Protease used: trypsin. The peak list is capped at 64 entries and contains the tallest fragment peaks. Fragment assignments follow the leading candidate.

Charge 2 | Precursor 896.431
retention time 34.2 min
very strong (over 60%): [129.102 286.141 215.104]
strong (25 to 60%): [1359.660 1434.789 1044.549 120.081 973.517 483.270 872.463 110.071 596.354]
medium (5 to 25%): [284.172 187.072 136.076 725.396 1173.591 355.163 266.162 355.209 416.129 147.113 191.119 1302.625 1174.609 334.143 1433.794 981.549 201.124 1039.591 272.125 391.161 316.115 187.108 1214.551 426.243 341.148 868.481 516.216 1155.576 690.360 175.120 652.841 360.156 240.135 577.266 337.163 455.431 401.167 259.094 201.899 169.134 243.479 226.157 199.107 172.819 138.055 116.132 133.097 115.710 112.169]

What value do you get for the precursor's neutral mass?
1790.847 Da, obtained as 2 × (m/z − 1.00728).

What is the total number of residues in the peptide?
Residue count: 17.

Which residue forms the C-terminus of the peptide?
Lysine (K)

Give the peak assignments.
147.113: y1 +K
284.172: y2 +H
355.209: y3 +A
426.243: y4 +A
483.270: y5 +G
596.354: y6 +L
725.396: y7 +E
872.463: y8 +F
973.517: y9 +T
1044.549: y10 +A
1173.591: y11 +E
1302.625: y12 +E
1359.660: y13 +G
215.104: b2 +VD
286.141: b3 +A
129.102: y1-H2O
266.162: y2-H2O
1155.576: y11-H2O
187.108: a2
187.072: int DA
259.094: int EE
316.115: int GEE
334.143: int DAF
337.163: int GAAH
391.161: int DAFG
110.071: Imm-H
120.081: Imm-F

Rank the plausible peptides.
VDAFGEEATFELGAAHK (very strong)

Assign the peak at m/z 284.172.
m/z 284.172 = y2; the last 2 residues (HK), charge 1+.

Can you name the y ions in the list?
y1, y2, y3, y4, y5, y6, y7, y8, y9, y10, y11, y12 and y13.

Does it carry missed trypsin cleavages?
There are none.

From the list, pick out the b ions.
b2 and b3.